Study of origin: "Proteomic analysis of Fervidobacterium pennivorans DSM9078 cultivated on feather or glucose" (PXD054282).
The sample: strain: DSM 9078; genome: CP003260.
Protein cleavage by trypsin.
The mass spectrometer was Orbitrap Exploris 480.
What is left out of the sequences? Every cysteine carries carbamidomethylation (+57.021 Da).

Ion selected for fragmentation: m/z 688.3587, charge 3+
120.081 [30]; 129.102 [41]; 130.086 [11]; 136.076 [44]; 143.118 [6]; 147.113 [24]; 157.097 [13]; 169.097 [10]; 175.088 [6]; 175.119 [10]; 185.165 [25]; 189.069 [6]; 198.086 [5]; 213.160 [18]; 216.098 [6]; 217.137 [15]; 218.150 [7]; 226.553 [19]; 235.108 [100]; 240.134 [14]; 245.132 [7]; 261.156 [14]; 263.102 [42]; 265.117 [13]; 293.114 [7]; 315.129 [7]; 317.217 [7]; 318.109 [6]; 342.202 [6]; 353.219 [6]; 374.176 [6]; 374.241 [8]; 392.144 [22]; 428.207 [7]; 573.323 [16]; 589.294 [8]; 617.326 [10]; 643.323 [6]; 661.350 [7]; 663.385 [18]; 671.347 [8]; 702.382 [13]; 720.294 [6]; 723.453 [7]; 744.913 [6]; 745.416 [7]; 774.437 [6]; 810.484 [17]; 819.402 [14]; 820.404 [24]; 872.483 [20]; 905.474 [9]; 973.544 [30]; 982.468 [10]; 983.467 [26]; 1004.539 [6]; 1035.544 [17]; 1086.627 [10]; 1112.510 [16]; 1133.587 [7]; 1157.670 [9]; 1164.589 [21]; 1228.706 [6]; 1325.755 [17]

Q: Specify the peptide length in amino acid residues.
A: Residue count: 20.

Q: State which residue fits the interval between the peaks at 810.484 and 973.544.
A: The residue matching the gap of 163.060 is tyrosine (Y), residue mass 163.063.

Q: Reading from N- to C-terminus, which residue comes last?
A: K = lysine.

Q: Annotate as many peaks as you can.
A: 129.102 a2 | 130.086 y1-17 | 136.076 imm Y | 147.113 y1 | 157.097 b2 | 198.086 int. GTG-18 | 216.098 int. GTG | 218.150 y2 | 240.134 b3-18 | 318.109 int. GME | 353.219 int. PAAI | 663.385 y13^2+ | 720.294 b7-18 | 723.453 y7 | 744.913 y14^2+ | 745.416 y14^2+ M+1 | 810.484 y8 | 973.544 y9 | 1086.627 y10 | 1157.670 y11 | 1228.706 y12 | 1325.755 y13

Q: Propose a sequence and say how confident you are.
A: VGTGMEYPAAIYSGHVVLAK
Match probability: 99%
Close rivals: -

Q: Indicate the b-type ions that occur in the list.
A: b2.